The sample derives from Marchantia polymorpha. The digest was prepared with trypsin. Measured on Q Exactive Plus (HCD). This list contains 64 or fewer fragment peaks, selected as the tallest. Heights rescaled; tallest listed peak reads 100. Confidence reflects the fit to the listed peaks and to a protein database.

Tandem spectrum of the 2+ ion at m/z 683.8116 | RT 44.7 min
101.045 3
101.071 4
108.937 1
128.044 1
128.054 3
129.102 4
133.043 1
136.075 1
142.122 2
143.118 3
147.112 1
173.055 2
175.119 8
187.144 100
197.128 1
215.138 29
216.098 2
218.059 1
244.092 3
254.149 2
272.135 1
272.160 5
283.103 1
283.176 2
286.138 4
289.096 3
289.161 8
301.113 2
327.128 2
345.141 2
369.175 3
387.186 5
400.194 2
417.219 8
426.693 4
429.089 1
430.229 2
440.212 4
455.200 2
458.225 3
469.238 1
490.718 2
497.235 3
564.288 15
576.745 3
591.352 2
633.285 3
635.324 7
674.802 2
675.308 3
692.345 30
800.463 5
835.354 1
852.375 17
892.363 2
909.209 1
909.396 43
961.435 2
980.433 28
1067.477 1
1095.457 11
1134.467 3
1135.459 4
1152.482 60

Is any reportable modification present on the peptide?
Yes. Modification list: carbamidomethylation on C7.

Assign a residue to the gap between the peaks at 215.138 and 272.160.
The distance between the peaks is 57.022, which fits the residue mass of glycine (G), 57.021.

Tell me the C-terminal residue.
Residue: arginine (R).

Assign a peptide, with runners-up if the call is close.
TLGDAGC(+57.02)GAFQNR
Conf.: near certain

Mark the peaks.
immonium Q (101.07), immonium C(cam) (133.04), int GD (173.06), y1+ (175.12), a2+ (187.14), b2-H2O+ (197.13), b2+ (215.14), int GC(+57.02) (218.06), int GDA (244.09), b3-H2O+ (254.15), y2-NH3+ (272.14), b3+ (272.16), int LGD (286.14), int AGC(+57.02) (289.10), y2+ (289.16), int GDAG (301.11), b4-H2O+ (369.18), b4+ (387.19), y3-NH3+ (400.19), y3+ (417.22), y7++ (426.69), a5+ (430.23), b5-H2O+ (440.21), y8++ (455.20), b5+ (458.23), y9++ (490.72), b6-H2O+ (497.24), y4+ (564.29), y11++ (576.75), y12++ (633.29), y5+ (635.32), prec-H2O++ (674.80), prec-H2O++ iso1 (675.31), y6+ (692.35), y7-NH3+ (835.35), y7+ (852.38), y8-NH3+ (892.36), y8+ (909.40), y9+ (980.43), y10+ (1095.46), y11-H2O+ (1134.47), y11-NH3+ (1135.46), y11+ (1152.48)